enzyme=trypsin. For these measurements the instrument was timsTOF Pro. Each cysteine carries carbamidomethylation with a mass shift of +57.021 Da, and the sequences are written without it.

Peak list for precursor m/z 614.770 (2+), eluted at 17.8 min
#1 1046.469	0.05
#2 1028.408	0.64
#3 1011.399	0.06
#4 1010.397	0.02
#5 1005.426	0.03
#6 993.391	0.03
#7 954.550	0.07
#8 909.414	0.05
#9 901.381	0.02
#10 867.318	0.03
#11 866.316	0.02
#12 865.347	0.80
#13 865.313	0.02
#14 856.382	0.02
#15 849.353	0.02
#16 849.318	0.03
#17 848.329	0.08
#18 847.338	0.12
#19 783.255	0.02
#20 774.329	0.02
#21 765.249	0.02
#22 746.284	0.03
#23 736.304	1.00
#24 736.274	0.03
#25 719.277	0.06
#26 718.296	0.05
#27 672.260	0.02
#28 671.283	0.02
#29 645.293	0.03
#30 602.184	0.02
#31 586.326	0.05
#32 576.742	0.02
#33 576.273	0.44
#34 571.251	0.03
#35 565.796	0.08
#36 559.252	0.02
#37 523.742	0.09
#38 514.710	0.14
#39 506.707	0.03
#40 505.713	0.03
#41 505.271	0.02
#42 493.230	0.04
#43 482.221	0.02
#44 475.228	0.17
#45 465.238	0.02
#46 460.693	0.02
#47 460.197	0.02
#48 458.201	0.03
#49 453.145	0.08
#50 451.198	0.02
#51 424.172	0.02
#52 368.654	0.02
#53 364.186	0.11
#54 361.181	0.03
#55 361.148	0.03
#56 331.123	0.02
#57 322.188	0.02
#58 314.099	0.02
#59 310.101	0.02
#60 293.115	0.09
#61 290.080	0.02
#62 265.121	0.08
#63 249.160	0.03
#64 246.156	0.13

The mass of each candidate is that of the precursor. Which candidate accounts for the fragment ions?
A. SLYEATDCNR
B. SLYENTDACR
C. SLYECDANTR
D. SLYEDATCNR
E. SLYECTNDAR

E (SLYECTNDAR).

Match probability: 99%
Fragment annotation:
m/z 736.304: y6
m/z 865.347: y7
m/z 1028.408: y8
m/z 576.273: y5
m/z 475.228: y4
m/z 514.710: y8++
m/z 246.156: y2
m/z 847.338: y7-H2O
m/z 364.186: b3
m/z 293.115: internal YE
m/z 453.145: internal YEC
m/z 719.277: y6-NH3
m/z 718.296: y6-H2O
m/z 493.230: b4
m/z 361.181: y3
m/z 458.201: y4-NH3
m/z 571.251: y9++
m/z 559.252: y5-NH3
m/z 368.654: y6++
m/z 1010.397: y8-H2O
m/z 290.080: internal EC
m/z 424.172: y7-H2O++
m/z 331.123: internal TND